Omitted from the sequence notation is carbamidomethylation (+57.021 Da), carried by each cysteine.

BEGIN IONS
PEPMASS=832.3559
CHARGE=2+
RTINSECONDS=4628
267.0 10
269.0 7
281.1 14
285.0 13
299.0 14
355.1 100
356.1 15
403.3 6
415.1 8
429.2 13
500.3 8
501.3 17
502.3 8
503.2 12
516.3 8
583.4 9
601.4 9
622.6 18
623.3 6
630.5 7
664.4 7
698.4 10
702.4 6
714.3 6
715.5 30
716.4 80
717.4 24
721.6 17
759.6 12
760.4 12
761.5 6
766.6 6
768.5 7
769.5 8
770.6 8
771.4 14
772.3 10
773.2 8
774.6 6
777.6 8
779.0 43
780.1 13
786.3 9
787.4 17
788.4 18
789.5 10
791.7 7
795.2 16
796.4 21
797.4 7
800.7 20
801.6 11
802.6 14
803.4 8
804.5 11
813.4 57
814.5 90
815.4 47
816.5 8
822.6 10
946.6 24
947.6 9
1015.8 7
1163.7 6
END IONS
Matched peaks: 501.3: y4, 664.4: y5 +Y, 721.6: y6 +G, 946.6: y8 +PQ, 715.5: y11++ +CM(+31.99)C, 1163.7: b9, 947.6: y8 13C
Suggested sequence: FSCM(+31.99)CPQGYQVVR (toss-up)
Measured neutral mass: 1662.697 Da

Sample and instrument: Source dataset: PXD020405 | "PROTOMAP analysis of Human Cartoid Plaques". Taxonomy: Homo sapiens. Conditions of this sample: material: carotid atherosclerotic plaque tissue; clinical group: carotid atherosclerosis; method: SDS-PAGE in-gel tryptic digest, label-free LC-MS/MS; fraction: gel band 13. Proteins were proteolysed with trypsin. These are CID spectra. Low-resolution MS/MS; allow 0.5 m/z on fragment masses.